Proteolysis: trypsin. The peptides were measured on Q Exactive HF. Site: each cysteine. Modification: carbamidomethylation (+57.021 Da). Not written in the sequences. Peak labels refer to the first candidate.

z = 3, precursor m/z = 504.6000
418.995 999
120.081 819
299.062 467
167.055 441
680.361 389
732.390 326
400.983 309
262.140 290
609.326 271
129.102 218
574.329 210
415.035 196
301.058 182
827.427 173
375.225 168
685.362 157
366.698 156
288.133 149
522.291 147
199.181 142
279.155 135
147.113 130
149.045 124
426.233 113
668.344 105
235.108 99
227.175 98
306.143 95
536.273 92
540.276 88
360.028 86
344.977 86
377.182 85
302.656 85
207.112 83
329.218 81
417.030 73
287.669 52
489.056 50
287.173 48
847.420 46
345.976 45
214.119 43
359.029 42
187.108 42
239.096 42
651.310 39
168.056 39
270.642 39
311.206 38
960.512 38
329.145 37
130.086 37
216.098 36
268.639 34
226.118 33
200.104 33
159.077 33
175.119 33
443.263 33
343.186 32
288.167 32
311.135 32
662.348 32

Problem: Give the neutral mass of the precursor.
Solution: (m/z − 1.00728) × 3 = 1510.778 Da.

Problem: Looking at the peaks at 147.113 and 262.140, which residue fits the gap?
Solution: They sit 115.027 apart, and that matches aspartate (D) (residue mass 115.027).

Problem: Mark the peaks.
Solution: immonium F 120.081, y6+ 680.361, y2+ 262.140, y5+ 609.326, y1-H2O+ 129.102, y7+ 827.427, y3+ 375.225, b6+ 685.362, int(FAS-H2O) 288.133, y4+ 522.291, b5++ 279.155, y1+ 147.113, b4-NH3+ 426.233, int(FAS) 306.143, b5-NH3+ 540.276, b3+ 329.218, b5-NH3++ 270.642, b3-H2O+ 311.206, y1-NH3+ 130.086, b4+ 443.263, b6++ 343.186, y6-H2O+ 662.348

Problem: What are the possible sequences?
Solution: KSLNNQFASFIDK [very high, 99%]

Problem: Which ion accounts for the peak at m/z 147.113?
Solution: m/z 147.113: y1+, the last residue (K), charge 1+.

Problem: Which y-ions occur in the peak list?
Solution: y1, y2, y3, y4, y5, y6 and y7.

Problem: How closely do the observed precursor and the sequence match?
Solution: The error is +0.1 ppm, given a calculated m/z of 504.5999.